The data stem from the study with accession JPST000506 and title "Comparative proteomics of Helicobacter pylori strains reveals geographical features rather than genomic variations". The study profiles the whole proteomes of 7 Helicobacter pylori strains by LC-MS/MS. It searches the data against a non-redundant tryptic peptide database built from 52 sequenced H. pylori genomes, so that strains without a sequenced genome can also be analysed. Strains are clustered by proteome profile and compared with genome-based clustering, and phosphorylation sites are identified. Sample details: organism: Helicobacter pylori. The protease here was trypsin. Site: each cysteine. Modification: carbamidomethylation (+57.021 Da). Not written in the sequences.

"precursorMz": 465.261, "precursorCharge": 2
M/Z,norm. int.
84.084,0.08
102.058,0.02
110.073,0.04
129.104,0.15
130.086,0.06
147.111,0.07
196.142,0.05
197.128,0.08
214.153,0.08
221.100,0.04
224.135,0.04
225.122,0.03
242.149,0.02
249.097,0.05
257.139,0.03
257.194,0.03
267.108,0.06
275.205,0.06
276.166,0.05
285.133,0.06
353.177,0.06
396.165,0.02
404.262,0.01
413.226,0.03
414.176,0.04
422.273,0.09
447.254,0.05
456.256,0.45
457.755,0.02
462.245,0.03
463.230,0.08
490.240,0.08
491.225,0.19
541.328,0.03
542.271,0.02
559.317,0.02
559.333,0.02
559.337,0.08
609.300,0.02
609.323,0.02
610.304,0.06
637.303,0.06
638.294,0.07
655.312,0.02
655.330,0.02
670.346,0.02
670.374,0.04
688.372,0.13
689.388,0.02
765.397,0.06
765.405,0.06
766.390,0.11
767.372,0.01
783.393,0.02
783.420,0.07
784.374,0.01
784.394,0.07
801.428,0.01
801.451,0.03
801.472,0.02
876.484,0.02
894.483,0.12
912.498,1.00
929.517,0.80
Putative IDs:
  QLEHFKK (99%)
Explained intensity: 54%
Residues whose order the peaks leave open: none
Ion assignments: immonium H 110.073, y1-NH3 130.086, y1 147.111, a2 214.153, b2-H2O 224.135, b2-NH3 225.122, b2 242.149, y2-H2O 257.194, y2 275.205, b3-H2O 353.177, int(EHF-H2O) 396.165, y3-H2O 404.262, int(HFK) 413.226, int(EHF) 414.176, y3 422.273, prec-H2O++ 456.256, b4-H2O 490.240, b4-NH3 491.225, int(EHFK) 542.271, y4 559.337, b5-H2O 637.303, b5-NH3 638.294, b5 655.312, y5-H2O 670.374, y5 688.372, b6-H2O 765.405, b6-NH3 766.390, b6 783.420, y6 801.451, prec 929.517